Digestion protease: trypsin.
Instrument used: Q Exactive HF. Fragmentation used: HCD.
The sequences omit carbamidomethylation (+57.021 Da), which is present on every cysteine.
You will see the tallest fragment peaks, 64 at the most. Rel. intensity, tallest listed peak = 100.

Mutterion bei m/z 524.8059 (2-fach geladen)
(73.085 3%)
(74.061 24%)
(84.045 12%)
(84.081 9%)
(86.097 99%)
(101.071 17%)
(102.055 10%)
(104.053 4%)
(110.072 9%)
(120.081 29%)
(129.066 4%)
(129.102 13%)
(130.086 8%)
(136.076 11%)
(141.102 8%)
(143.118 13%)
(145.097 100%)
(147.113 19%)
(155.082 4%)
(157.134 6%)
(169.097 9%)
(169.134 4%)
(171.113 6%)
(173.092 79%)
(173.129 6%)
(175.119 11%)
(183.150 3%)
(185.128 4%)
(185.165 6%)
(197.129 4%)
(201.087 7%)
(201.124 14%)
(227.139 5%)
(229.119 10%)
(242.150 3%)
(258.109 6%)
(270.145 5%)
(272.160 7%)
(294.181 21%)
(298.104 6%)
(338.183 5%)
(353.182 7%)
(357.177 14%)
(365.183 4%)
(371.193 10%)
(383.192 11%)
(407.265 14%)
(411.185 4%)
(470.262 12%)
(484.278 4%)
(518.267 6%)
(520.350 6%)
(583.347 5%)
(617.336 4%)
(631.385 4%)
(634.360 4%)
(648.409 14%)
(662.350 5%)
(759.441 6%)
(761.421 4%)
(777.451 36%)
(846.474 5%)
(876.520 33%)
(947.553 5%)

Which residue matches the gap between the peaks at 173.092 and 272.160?
Between the peaks lies a gap of 99.068, matching valine (V), for which the residue mass is 99.068.

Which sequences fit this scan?
TAVEQIIFK - near certain

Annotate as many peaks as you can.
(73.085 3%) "none"
(74.061 24%) "a1"
(84.045 12%) "Imm-E-18"
(84.081 9%) "Imm-K-17"
(86.097 99%) "Imm-L/I"
(101.071 17%) "Imm-Q"
(102.055 10%) "Imm-E"
(104.053 4%) "none"
(110.072 9%) "none"
(120.081 29%) "Imm-F"
(129.066 4%) "none"
(129.102 13%) "y1-18"
(130.086 8%) "y1-17"
(136.076 11%) "none"
(141.102 8%) "none"
(143.118 13%) "int. AV-28"
(145.097 100%) "a2"
(147.113 19%) "y1"
(155.082 4%) "b2-18"
(157.134 6%) "none"
(169.097 9%) "none"
(169.134 4%) "none"
(171.113 6%) "int. AV"
(173.092 79%) "b2"
(173.129 6%) "none"
(175.119 11%) "none"
(183.150 3%) "none"
(185.128 4%) "none"
(185.165 6%) "none"
(197.129 4%) "none"
(201.087 7%) "none"
(201.124 14%) "int. VE-28"
(227.139 5%) "none"
(229.119 10%) "int. VE"
(242.150 3%) "int. QI"
(258.109 6%) "int. EQ"
(270.145 5%) "none"
(272.160 7%) "b3"
(294.181 21%) "y2"
(298.104 6%) "none"
(338.183 5%) "none"
(353.182 7%) "int. EQI-18"
(357.177 14%) "int. VEQ"
(365.183 4%) "none"
(371.193 10%) "int. EQI"
(383.192 11%) "b4-18"
(407.265 14%) "y3"
(411.185 4%) "none"
(470.262 12%) "int. VEQI"
(484.278 4%) "int. EQII"
(518.267 6%) "none"
(520.350 6%) "y4"
(583.347 5%) "none"
(617.336 4%) "none"
(631.385 4%) "y5-17"
(634.360 4%) "none"
(648.409 14%) "y5"
(662.350 5%) "none"
(759.441 6%) "y6-18"
(761.421 4%) "none"
(777.451 36%) "y6"
(846.474 5%) "none"
(876.520 33%) "y7"
(947.553 5%) "y8"

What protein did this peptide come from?
TetR/AcrR family transcriptional regulator (E6A55_04270, A0AAE5ZBS0), residues 211 to 219; it is shared, with other genes numbering 1.